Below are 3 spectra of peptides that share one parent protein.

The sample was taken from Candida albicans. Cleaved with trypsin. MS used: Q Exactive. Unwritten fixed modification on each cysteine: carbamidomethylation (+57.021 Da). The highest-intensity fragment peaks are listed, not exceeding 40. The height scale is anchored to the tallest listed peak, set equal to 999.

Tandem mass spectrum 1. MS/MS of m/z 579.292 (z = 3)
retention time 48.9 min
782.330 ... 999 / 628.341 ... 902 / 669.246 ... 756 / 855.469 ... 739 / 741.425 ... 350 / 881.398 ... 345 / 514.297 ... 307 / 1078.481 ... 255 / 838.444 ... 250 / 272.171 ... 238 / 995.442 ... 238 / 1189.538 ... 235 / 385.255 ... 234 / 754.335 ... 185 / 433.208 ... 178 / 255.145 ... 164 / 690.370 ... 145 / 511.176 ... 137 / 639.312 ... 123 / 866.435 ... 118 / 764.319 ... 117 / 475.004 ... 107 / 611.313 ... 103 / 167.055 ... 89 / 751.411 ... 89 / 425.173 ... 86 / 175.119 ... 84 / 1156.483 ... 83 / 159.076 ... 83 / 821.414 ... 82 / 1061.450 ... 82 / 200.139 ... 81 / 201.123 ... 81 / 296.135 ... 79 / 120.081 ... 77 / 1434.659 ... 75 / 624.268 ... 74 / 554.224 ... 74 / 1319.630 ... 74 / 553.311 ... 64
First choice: SAHEEDLVNLNELPR
Estimated confidence: 0.99
Assignments: 159.076 b2, 175.119 y1, 255.145 y2-NH3, 272.171 y2, 296.135 b3, 385.255 y3, 425.173 b4, 511.176 internal HEED, 514.297 y4, 554.224 b5, 611.313 y5-NH3, 628.341 y5, 669.246 b6, 741.425 y6, 754.335 a7, 764.319 b7-H2O, 782.330 b7, 838.444 y7-NH3, 855.469 y7, 881.398 b8, 995.442 b9

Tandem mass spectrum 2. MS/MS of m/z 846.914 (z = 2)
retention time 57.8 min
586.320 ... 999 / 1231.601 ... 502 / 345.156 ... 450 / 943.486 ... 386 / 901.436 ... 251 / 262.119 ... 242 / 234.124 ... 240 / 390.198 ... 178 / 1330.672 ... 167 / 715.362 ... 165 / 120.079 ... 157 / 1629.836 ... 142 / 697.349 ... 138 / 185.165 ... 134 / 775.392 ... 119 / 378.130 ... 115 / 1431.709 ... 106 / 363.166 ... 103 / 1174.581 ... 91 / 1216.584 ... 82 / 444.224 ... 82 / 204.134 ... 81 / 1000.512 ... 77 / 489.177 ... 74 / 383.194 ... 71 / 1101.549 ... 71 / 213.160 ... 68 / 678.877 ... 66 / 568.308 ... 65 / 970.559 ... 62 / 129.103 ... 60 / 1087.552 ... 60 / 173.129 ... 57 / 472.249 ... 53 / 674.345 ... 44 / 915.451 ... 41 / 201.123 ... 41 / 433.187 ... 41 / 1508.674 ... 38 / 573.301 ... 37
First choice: NFTVGSSVWEPVGEGK
Estimated confidence: 0.99
Assignments: 120.079 imm(F), 129.103 y1-H2O, 173.129 internal TV-CO, 201.123 internal TV, 204.134 y2, 234.124 a2, 262.119 b2, 345.156 b3-H2O, 363.166 b3, 383.194 internal EPVG, 390.198 y4, 444.224 b4-H2O, 568.308 y6-H2O, 586.320 y6, 697.349 y7-H2O, 715.362 y7, 901.436 y8, 1000.512 y9, 1087.552 y10, 1174.581 y11, 1231.601 y12, 1330.672 y13, 1431.709 y14

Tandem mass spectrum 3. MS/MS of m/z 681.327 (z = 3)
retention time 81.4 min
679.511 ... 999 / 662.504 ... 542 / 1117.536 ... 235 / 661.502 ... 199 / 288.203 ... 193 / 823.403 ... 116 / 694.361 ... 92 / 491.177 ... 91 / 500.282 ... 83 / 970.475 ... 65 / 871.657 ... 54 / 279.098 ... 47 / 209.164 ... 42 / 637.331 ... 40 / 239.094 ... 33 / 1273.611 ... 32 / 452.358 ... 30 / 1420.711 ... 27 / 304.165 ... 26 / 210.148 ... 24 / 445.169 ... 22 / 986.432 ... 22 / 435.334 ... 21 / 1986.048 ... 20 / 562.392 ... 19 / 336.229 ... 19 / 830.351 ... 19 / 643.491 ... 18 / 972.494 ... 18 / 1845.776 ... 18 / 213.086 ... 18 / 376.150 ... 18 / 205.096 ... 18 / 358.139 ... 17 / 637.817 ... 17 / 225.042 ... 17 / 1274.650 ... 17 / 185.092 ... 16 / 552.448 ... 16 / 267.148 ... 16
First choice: ETYDLFGVFFEGHPDLR
Estimated confidence: 0.99
Assignments: 213.086 b2-H2O, 288.203 y2, 304.165 internal FGV, 376.150 b3-H2O, 491.177 b4-H2O, 500.282 y4, 637.331 y5, 694.361 y6, 823.403 y7, 970.475 y8, 1117.536 y9, 1273.611 y11, 1420.711 y12

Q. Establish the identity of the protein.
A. NADH dehydrogenase [ubiquinone] iron-sulfur protein 3, mitochondrial (ALI1, A0A1D8PJ73).

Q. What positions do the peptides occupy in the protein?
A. SAHEEDLVNLNELPR (28-42), ETYDLFGVFFEGHPDLR (177-193), NFTVGSSVWEPVGEGK (240-255).

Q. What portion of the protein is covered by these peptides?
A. The protein has 279 residues and they cover 48 of them (17%).